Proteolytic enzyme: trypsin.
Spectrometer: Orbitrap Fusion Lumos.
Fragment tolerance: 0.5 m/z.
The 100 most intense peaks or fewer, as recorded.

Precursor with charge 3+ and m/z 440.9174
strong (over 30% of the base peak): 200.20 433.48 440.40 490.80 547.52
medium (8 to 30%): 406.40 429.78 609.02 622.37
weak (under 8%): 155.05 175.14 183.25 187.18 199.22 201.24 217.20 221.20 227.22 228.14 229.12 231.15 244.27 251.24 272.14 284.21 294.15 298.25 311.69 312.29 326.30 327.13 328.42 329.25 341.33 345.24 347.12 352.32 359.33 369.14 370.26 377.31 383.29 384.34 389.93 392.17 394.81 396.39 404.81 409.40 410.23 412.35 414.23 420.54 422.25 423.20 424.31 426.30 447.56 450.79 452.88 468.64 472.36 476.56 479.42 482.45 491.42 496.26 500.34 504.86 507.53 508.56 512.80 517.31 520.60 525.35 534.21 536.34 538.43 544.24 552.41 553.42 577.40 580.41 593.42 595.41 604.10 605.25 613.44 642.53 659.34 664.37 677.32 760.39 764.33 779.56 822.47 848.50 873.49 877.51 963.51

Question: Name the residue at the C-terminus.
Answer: Arginine, symbol R.

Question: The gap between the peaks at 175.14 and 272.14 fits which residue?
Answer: Taking the difference yields 97.00, in agreement with proline (P), residue mass 97.05.

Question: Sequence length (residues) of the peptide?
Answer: 12 amino acid residues.

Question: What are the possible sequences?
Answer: NILDSRPPVGPR - near certain

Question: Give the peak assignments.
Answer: 175.14 = y1; 200.20 = a2; 228.14 = b2; 272.14 = y2; 329.25 = y3; 433.48 = y8^2+; 490.80 = y9^2+; 547.52 = y10^2+; 622.37 = y6

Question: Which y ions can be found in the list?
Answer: y1, y2, y3, y6, y8, y9 and y10.

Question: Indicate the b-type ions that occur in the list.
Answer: b2.